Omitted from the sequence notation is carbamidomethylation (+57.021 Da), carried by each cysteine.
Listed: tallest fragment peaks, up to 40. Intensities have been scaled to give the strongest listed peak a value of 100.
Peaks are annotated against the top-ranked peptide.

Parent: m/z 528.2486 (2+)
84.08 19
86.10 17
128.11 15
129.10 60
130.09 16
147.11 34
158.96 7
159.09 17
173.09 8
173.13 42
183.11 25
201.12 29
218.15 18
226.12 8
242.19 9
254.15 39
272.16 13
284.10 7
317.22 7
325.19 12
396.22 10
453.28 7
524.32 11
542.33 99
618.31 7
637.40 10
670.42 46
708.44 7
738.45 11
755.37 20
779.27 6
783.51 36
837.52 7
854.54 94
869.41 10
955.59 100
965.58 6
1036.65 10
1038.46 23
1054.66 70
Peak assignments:
84.08	imm. K-NH3
86.10	imm. L/I
129.10	y1-H2O
130.09	y1-NH3
147.11	y1
159.09	imm. W
242.19	y2-H2O
284.10	b2-NH3
618.31	y5
755.37	y6
779.27	b6-NH3
869.41	y7
Peptide matches:
1. WNHDENLK (90%)
PTMs: none; Molecular formula: C46H66N14O15; Precursor error: -0.5 ppm; Cleavages seen: 4 of 7; Organism: Nitrososphaera viennensis

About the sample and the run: The sample was sourced from Nitrososphaera viennensis EN76. The study characterises the membrane protein complexes of the ammonia-oxidizing archaeon Nitrososphaera viennensis to determine the subunit composition of the ammonia monooxygenase (AMO) complex. Membrane proteins from bioreactor-grown cells were separated by blue native PAGE, and gel bands were analysed by proteomics. The main AMO band was further resolved by SDS-Tricine-PAGE, and an AmoC band was digested with trypsin, chymotrypsin or GluC to distinguish AmoC homologs. Conditions of this sample: strain: EN76; material: membrane fraction; medium: freshwater medium with ammonium chloride and pyruvate; setting: continuous bioreactor culture; extract: n-dodecyl-beta-D-maltoside solubilised membrane proteins, gel bands. Enzyme used for proteolysis: trypsin. The measurements were made on Q Exactive HF. Processing: isotope clusters collapsed and converted to charge 1; other peaks left as measured.